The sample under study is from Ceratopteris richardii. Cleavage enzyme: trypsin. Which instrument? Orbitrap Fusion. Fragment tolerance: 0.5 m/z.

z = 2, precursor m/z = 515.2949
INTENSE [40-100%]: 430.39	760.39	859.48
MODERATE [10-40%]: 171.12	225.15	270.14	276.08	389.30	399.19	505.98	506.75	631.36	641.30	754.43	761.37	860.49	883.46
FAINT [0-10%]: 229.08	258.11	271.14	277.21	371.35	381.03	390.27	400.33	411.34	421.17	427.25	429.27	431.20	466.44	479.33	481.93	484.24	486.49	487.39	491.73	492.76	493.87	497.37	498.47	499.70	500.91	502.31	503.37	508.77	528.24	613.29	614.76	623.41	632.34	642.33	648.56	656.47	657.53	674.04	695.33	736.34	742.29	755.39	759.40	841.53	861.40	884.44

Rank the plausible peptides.
GLVEELLEK 99%

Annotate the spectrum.
276.08 is y2, 389.30 is y3, 502.31 is y4, 631.36 is y5, 760.39 is y6, 859.48 is y7, 430.39 is y7++, 171.12 is b2, 270.14 is b3, 399.19 is b4, 528.24 is b5, 641.30 is b6, 754.43 is b7, 883.46 is b8, 258.11 is y2-H2O, 742.29 is y6-H2O, 841.53 is y7-H2O, 623.41 is b6-H2O, 736.34 is b7-H2O, 390.27 is y3 isotope, 400.33 is b4 isotope, 632.34 is y5 isotope, 642.33 is b6 isotope, 755.39 is b7 isotope, 761.37 is y6 isotope, 860.49 is y7 isotope, 884.44 is b8 isotope

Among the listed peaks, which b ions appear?
b2, b3, b4, b5, b6, b7 and b8.

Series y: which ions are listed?
y2, y3, y4, y5, y6 and y7.

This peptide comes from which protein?
Photosystem I reaction center subunit N, chloroplastic (KP509_07G046800, A0A8T2UGG6), residues 81 to 89.